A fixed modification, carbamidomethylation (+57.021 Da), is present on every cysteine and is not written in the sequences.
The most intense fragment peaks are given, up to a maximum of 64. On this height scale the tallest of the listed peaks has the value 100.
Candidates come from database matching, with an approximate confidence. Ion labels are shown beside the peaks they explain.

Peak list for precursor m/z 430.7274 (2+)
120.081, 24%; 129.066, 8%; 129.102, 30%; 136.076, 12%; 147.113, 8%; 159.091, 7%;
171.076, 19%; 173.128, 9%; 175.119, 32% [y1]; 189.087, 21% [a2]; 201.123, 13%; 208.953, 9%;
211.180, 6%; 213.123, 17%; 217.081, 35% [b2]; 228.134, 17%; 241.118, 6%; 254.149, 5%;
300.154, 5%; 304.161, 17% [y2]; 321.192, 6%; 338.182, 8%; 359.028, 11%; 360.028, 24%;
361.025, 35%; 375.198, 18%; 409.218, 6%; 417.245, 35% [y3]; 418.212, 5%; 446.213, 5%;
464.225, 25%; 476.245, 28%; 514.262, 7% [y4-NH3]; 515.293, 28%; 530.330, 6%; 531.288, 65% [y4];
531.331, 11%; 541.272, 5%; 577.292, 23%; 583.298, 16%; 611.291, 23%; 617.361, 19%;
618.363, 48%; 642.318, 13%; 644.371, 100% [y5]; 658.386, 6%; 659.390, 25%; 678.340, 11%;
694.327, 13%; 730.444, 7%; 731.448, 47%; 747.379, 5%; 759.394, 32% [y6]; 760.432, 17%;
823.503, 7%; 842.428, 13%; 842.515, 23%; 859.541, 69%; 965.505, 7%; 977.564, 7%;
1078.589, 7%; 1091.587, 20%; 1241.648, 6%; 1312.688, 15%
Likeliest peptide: TDLNLER
Confidence in the match: 0.99
Formula: C35H61N11O14
Precursor error: +0.3 ppm
Explained intensity: 28%
Backbone bonds with an ion: 6 of 6
From protein: Myosin-9 (Myh9, Q8VDD5)
Residues: 1764-1770
Protein's organism: Mus musculus
Cleavage: one end was not made by the enzyme
Residues whose order the peaks leave open: none

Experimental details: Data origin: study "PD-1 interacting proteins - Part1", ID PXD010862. Organism: Mus musculus. Experimental condition: material: CD4+ effector T cells; extract: Strep-Tactin affinity purification of PD-1 complexes. The protease used was trypsin. For these measurements the instrument was Orbitrap Fusion Lumos. Charge deconvolution was applied to those fragments whose charge was readable.